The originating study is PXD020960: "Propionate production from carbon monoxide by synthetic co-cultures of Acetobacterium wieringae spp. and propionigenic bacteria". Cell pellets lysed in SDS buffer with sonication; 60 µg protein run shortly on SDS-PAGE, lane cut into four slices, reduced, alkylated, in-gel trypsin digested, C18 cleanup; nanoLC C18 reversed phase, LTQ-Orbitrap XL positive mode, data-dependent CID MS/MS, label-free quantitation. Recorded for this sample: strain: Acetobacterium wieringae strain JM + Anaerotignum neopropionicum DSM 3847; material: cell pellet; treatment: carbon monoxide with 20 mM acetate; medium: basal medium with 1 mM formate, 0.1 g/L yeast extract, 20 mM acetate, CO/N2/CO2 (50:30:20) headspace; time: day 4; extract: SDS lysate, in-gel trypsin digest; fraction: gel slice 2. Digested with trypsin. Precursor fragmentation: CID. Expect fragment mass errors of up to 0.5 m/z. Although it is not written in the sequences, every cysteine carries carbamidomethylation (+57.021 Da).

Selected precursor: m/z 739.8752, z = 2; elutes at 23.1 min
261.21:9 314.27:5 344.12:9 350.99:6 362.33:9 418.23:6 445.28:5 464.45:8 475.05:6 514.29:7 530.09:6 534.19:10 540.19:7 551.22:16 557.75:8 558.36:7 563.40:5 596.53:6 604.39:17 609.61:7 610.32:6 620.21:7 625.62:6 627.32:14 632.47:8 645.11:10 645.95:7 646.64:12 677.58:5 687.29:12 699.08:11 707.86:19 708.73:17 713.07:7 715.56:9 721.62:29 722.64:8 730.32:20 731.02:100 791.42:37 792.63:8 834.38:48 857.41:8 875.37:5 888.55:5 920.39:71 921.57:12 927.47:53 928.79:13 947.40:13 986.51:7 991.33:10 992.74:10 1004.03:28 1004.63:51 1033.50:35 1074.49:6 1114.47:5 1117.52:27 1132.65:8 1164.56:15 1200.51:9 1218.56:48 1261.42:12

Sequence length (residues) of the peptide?
Number of residues: 14.

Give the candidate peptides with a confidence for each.
LM(+15.99)TLGLTEGEAEAK (0.99)

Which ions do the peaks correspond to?
261.21 (b2), 344.12 (b3-H2O), 362.33 (b3), 418.23 (y4), 475.05 (b4), 514.29 (b5-H2O), 530.09 (y5-NH3), 604.39 (y6), 627.32 (b6-H2O), 645.11 (b6), 731.02 (precursor-H2O++), 834.38 (y8), 857.41 (b8-H2O), 875.37 (b8), 947.40 (y9), 986.51 (y10-H2O), 1004.63 (y10), 1114.47 (b11-H2O), 1117.52 (y11), 1132.65 (b11), 1200.51 (y12-H2O), 1218.56 (y12), 1261.42 (b12)

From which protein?
FeS cluster assembly protein SufB (sufB, A0A1F2PK96, Acetobacterium wieringae), residues 286 to 299.